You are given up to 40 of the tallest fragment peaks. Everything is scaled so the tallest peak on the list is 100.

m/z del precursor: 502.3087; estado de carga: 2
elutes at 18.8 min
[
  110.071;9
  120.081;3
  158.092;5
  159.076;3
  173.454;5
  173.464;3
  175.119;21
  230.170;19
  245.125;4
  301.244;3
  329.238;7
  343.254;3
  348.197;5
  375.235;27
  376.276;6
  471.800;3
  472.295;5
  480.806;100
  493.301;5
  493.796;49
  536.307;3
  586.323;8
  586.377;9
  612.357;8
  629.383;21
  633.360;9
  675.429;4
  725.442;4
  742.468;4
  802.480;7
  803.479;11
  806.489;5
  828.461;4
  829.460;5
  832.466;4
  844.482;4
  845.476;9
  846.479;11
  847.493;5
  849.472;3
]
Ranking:
#1 [+229.1629]-LGQTISR - medium
#2 [+229.1629]-TNAILSR - very low
More than one sequence is compatible with the scan.
Observed mass: 1002.603 Da
What each peak is for the leading candidate:
[
  110.071;9 = unknown
  120.081;3 = unknown
  158.092;5 = y1-NH3
  159.076;3 = unknown
  173.454;5 = unknown
  173.464;3 = unknown
  175.119;21 = y1
  230.170;19 = whole tag
  245.125;4 = y2-NH3
  301.244;3 = unknown
  329.238;7 = unknown
  343.254;3 = b1
  348.197;5 = unknown
  375.235;27 = y3
  376.276;6 = unknown
  471.800;3 = unknown
  472.295;5 = unknown
  480.806;100 = unknown
  493.301;5 = p-H2O++
  493.796;49 = p-NH3++
  536.307;3 = unknown
  586.323;8 = unknown
  586.377;9 = unknown
  612.357;8 = b4-NH3
  629.383;21 = b4
  633.360;9 = unknown
  675.429;4 = unknown
  725.442;4 = b5-NH3
  742.468;4 = b5
  802.480;7 = unknown
  803.479;11 = unknown
  806.489;5 = unknown
  828.461;4 = unknown
  829.460;5 = unknown
  832.466;4 = unknown
  844.482;4 = unknown
  845.476;9 = unknown
  846.479;11 = unknown
  847.493;5 = unknown
  849.472;3 = unknown
]

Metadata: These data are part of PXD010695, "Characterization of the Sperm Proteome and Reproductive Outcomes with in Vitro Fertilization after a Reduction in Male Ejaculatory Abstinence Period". Material from Homo sapiens was analysed. The sample: material: sperm from semen; clinical group: normal. The sample was digested using trypsin. Measured on Orbitrap Fusion (HCD).